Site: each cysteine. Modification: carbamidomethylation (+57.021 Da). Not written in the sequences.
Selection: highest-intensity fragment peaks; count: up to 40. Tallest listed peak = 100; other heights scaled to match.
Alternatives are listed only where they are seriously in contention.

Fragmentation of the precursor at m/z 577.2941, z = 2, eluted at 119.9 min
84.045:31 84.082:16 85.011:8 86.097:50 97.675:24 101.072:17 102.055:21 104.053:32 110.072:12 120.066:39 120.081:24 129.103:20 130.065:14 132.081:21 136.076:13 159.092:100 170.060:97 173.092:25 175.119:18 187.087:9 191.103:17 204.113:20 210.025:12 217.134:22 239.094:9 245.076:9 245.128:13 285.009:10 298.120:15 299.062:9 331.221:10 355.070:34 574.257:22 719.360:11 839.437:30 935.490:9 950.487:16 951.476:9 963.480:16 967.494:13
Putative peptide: WQTRFPFAT - 99%
Elemental formula: C56H76N14O13
Theoretical neutral mass: 1152.5716 Da
Precursor error: +1.7 ppm
Share of listed intensity explained: 41%
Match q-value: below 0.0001
Protein match: Uncharacterized protein (LtaPh_3120600, A0A640KP81)
Position in protein: 178-186
Species: Leishmania tarentolae
Observed mass: 1152.574 Da
Assigned peaks:
159.09 → W immonium
120.07 → y(1)
84.05 → Q-NH3 immonium
839.44 → y(7)
173.09 → y(2)-H2O
120.08 → F immonium
102.06 → y(1)-H2O
101.07 → Q immonium
191.10 → y(2)
963.48 → b(7)
298.12 → b(2)-NH3
967.49 → y(8)
719.36 → b(5)
935.49 → a(7)

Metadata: The study's record names Leishmania tarentolae and Trypanosoma cruzi cruzi. Protein cleavage by trypsin. For these measurements the instrument was Q Exactive and fragmentation was done by HCD.